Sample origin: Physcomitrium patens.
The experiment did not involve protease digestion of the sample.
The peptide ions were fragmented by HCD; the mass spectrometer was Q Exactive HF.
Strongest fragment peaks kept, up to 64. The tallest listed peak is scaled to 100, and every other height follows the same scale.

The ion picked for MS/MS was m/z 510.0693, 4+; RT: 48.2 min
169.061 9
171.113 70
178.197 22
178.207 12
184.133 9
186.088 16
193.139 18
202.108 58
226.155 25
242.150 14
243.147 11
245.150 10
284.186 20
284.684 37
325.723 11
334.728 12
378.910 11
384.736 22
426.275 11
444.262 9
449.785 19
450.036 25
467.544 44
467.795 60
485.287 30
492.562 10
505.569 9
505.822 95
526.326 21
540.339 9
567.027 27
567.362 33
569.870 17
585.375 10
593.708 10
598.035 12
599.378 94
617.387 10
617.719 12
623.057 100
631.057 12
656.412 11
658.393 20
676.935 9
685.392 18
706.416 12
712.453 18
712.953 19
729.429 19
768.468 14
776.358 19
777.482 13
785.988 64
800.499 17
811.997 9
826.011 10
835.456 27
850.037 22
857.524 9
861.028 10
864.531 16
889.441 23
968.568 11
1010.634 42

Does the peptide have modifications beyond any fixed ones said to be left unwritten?
No modifications to list.

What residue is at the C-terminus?
Lysine, written K.

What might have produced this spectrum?
AVAPKFATLKPLGDRILVK (prob. 99%)

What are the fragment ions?
800.499 = y7, 1010.634 = y9, 505.822 = y9^2, 569.870 = y10^2, 676.935 = y12^2, 712.453 = y13^2, 785.988 = y14^2, 850.037 = y15^2, 567.027 = y15^3, 599.378 = y16^3, 449.785 = y16^4, 623.057 = y17^3, 467.544 = y17^4, 171.113 = b2, 242.150 = b3, 598.035 = b17^3, 631.057 = b18^3, 777.482 = y14-NH3^2, 505.569 = precursor-H2O^4, 226.155 = internal-PK, 444.262 = internal-APKF, 658.393 = internal-PKFATL, 450.036 = y16^4+i, 467.795 = y17^4+i, 567.362 = y15^3+i, 712.953 = y13^2+i